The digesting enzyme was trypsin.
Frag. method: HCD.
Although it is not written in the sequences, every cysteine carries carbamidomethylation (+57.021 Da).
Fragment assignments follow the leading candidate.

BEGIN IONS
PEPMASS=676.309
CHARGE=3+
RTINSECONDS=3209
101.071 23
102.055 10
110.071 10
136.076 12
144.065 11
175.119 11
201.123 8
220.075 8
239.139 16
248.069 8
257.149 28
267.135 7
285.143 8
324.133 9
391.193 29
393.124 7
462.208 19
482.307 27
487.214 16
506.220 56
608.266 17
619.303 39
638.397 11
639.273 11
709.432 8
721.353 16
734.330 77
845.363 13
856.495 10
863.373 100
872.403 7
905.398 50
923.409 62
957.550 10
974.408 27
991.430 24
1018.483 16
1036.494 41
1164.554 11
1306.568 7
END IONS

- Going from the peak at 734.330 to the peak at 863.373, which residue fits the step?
  The gap comes to 129.043. The residue that fits is glutamate (E), residue mass 129.043.

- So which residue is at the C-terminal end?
  R = arginine.

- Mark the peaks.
  175.12  y1
391.19  y3
506.22  y4
619.30  y5
734.33  y6
863.37  y7
991.43  y8
1306.57  y11
285.14  b2
608.27  b5
721.35  b6
923.41  b8
462.21  b8^2+
1036.49  b9
1164.55  b10
845.36  y7-18
974.41  y8-17
487.21  y8-18^2+
267.14  b2-18
905.40  b8-18
1018.48  b9-18
144.07  a1
257.15  a2
201.12  IS internal
324.13  EGH internal
101.07  immonium Q
102.06  immonium E
110.07  immonium H

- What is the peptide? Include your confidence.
  [Acetyl]-ELEGHISDLQEDLDSER
Posterior probability: 0.99

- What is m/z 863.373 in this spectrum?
  The signal at m/z 863.373 is annotated y7: the last 7 residues (EDLDSER), charge 1+.

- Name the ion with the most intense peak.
  It is y7 at m/z 863.373: the last 7 residues (EDLDSER), charge 1+.